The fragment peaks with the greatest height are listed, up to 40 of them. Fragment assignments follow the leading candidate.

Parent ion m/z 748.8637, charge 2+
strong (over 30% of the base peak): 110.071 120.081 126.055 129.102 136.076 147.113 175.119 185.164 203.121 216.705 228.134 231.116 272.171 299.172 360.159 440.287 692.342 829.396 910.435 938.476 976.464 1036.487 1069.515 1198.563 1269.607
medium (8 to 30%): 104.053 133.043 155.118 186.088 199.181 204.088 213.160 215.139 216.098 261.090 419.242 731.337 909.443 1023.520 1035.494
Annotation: y1 +K 147.113 | y8 938.476 | y9 +M 1069.515 | y10 +E 1198.563 | y11 +A 1269.607 | b2 +IN 228.134 | b3 +A 299.172 | y1-H2O 129.102 | M immonium 104.053 | Y immonium 136.076
Best hit: INAEMMQNAAYIK
Posterior probability: 90%
Modifications: none; Chemical formula: C64H105N17O20S2; Theoretical neutral mass: 1495.7163 Da; Intensity explained: 34%; Bond coverage: 5 of 12; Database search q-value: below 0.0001; Precursor neutral mass: 1495.713 Da; Stretches of unproven order: I1-N2, M6-I12
Probable co-eluting peptide: DADGYFHTGDLMR (2+, m/z 749.32): y1 175.119 | y3 419.242 | y6 692.342 | y7 829.396 | y8 976.464

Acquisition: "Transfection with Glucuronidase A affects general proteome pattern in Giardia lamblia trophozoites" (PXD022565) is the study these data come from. organism=Giardia duodenalis assemblage B. Conditions of this sample: strain: WBC6; material: trophozoites; genotype: wild type (untransfected); medium: modified TYI-S-33. Peptides were generated by digestion with trypsin. Mass spectrometer: Q Exactive HF. Fragmentation method: HCD.